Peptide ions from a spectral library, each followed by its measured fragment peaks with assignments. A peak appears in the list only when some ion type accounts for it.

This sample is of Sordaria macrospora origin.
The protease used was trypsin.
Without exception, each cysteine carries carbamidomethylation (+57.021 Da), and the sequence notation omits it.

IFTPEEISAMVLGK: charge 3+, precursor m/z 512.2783
705.396:100 [y7]
356.145:52 [int. PEE]
317.218:48 [y3]
547.327:40 [y5]
618.365:36 [y6]
699.334:33 [b6-H2O]
204.134:32 [y2]
416.286:27 [y4]
261.160:27 [b2]
717.345:23 [b6]
233.165:22 [a2]
227.102:21 [int. PE]
290.116:19 [int. SAM]
389.185:17 [int. SAMV]
469.231:15 [int. PEEI]
120.081:14 [immonium F]
362.208:12 [b3]
570.286:12 [b5-H2O]
199.108:11 [int. TP]
818.479:11 [y8]
328.150:11 [int. TPE]
457.192:10 [int. TPEE]
588.303:9 [b5]
129.102:8 [y1-H2O]
302.153:8 [int. AMV]
147.113:8 [y1]
159.076:7 [int. SA]
310.140:7 [int. TPE-H2O]
186.124:6 [y2-H2O]
947.521:6 [y9]
1076.560:5 [y10]
415.235:5 [int. AMVL]
203.085:5 [int. AM]
203.121:5 [int. MV-CO]
231.116:4 [int. MV]
689.349:4 [a6]
249.124:4 [int. FT]
259.092:4 [int. EE]
338.135:3 [int. PEE-H2O]
687.386:3 [y7-H2O]
130.086:3 [y1-NH3]
344.199:3 [b3-H2O]
812.418:3 [b7-H2O]
241.082:2 [int. EE-H2O]
175.090:2 [int. AM-CO]
Match confidence: 99%

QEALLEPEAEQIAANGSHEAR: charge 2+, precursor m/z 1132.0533
1579.745:100 [y15]
912.429:23 [y9]
329.146:21 [b3]
425.204:19 [b4-NH3]
1708.785:18 [y16]
442.230:13 [b4]
841.393:12 [y8]
1153.573:9 [y11]
258.109:9 [b2]
1025.517:9 [y10]
1353.650:9 [y13]
1282.616:9 [y12]
538.291:8 [b5-NH3]
684.359:8 [b6]
666.347:8 [b6-H2O]
770.355:7 [y7]
424.219:7 [b4-H2O]
1563.721:6 [y15-NH3 iso1]
1562.730:6 [y15-NH3]
312.118:5 [b3-NH3]
656.307:5 [y6]
243.133:4 [int. LE]
314.171:4 [int. EAL]
311.135:4 [b3-H2O]
668.324:4 [y13-H2O++]
790.377:4 [y15++]
1691.783:4 [y16-H2O iso1]
427.258:4 [int. EALL]
246.157:4 [y2]
512.260:4 [y4]
427.185:3 [int. EPEA]
1934.965:3 [y18]
240.098:3 [b2-H2O]
599.293:3 [y5]
537.306:3 [b5-H2O]
175.119:2 [y1]
1482.696:2 [y14]
1690.780:2 [y16-H2O]
375.200:2 [y3]
1136.555:2 [y11-NH3]
371.195:2 [int. EQI]
Match confidence: 99%

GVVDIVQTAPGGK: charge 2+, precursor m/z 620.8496
358.208:100 [y4]
757.419:64 [y8]
129.102:38 [a2]
157.097:36 [b2]
985.533:35 [y10]
658.353:28 [y7]
371.192:23 [b4]
429.246:22 [y5]
530.293:21 [y6]
641.325:19 [y7-NH3]
86.095:19 [immonium L/I]
870.500:17 [y9]
328.185:15 [int. VDI]
256.166:12 [b3]
484.275:11 [b5]
640.339:10 [y7-H2O]
456.285:9 [a5]
215.102:9 [int. VD]
1084.595:8 [y11]
229.117:6 [int. DI]
261.156:6 [y3]
340.197:5 [y4-H2O]
228.135:4 [int. VQ]
204.135:4 [y2]
739.416:3 [y8-H2O]
230.113:3 [int. QT]
201.123:3 [int. DI-CO]
968.507:2 [y10-NH3]
466.267:2 [b5-H2O]
147.113:2 [y1]
427.255:2 [int. VVDI]
115.050:2 [int. GG]
212.102:1 [int. PGG]
301.150:1 [int. QTA]
967.526:1 [y10-H2O]
Match confidence: 99%

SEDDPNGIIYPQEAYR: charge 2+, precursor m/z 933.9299
763.371:100 [y6]
1039.520:96 [y8]
926.435:88 [y7]
1209.626:19 [y10]
828.336:17 [b8]
382.208:13 [int. PNGI]
217.081:12 [b2]
269.124:11 [int. PNG]
212.103:10 [int. PN]
409.219:9 [y3]
1323.658:8 [y11]
447.135:8 [b4]
715.248:8 [b7]
175.119:7 [y1]
189.087:7 [a2]
941.415:6 [b9]
810.316:6 [b8-H2O]
698.231:6 [b7-NH3]
332.107:5 [b3]
1152.597:5 [y9]
538.259:5 [y4]
338.183:4 [y2]
1420.697:4 [y12]
495.290:4 [int. PNGII]
746.356:3 [y6-NH3]
909.408:3 [y7-NH3]
924.398:2 [b9-NH3]
658.230:2 [b6]
697.241:2 [b7-H2O]
429.125:2 [b4-H2O]
1104.487:2 [b10]
666.324:2 [y5]
658.356:2 [int. PNGIIY]
Match confidence: 99%

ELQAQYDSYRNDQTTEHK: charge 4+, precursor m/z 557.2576
353.182:100 [b3-H2O]
215.139:83 [a2]
1656.730:79 [y13]
1493.665:64 [y12]
1378.638:56 [y11]
225.123:55 [b2-H2O]
200.103:54 [int. QA]
284.171:49 [y2]
615.313:35 [y5]
1475.637:32 [y12-H2O]
1639.688:32 [y13-NH3]
514.261:27 [y4]
266.161:27 [y2-H2O]
1767.771:26 [y14-NH3]
424.219:17 [b4-H2O]
242.150:16 [int. LQ]
726.348:16 [y6-NH3]
743.369:13 [y6]
1361.616:12 [y11-NH3]
267.109:11 [int. EH]
819.860:10 [y13-H2O++]
279.098:10 [int. YD]
172.108:10 [int. QA-CO]
1360.613:10 [y11-H2O]
1291.594:10 [y10]
251.103:9 [int. SY]
413.214:9 [y3]
395.205:9 [y3-H2O]
243.134:8 [b2]
549.239:8 [int. YRND]
1128.538:8 [y9]
371.193:7 [b3]
328.161:7 [int. QAQ]
233.092:6 [int. SY-H2O]
Match confidence: 99%

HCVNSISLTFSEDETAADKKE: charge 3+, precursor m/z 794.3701
1222.544:100 [y11]
780.346:78 [b7-H2O]
994.477:66 [b9-H2O]
1369.612:61 [y12]
711.326:54 [b6]
798.358:51 [b7]
404.251:50 [y3]
693.314:49 [b6-H2O]
893.435:45 [b8-H2O]
1470.662:45 [y13]
1006.469:44 [y9]
598.240:43 [b5]
911.440:43 [b8]
1012.490:40 [b9]
1135.512:39 [y10]
298.097:35 [b2]
661.355:27 [y6]
276.156:26 [y2]
590.315:25 [y5]
390.676:25 [b7-H2O++]
284.160:24 [int. SLT-H2O]
506.749:24 [b9++]
580.228:24 [b5-H2O]
497.742:23 [b9-H2O++]
399.682:23 [b7++]
891.444:22 [y8]
519.278:19 [y4]
511.208:17 [b4]
221.129:15 [int. TF-CO]
988.462:15 [y9-H2O]
1204.531:14 [y11-H2O]
735.835:12 [y13++]
1159.553:11 [b10]
685.308:11 [y12++]
611.775:11 [y11++]
1141.542:11 [b10-H2O]
244.129:11 [int. DK]
397.165:10 [b3]
873.430:10 [y8-H2O]
302.172:9 [int. SLT]
1351.600:9 [y12-H2O]
249.123:8 [int. TF]
883.447:8 [a8]
1583.747:8 [y14]
257.198:8 [int. KK]
1042.514:8 [y19++]
332.108:7 [int. SED]
571.281:7 [b10-H2O++]
379.156:7 [b3-H2O]
235.108:7 [int. FS]
683.330:7 [a6]
479.178:6 [int. FSED]
Match confidence: 99%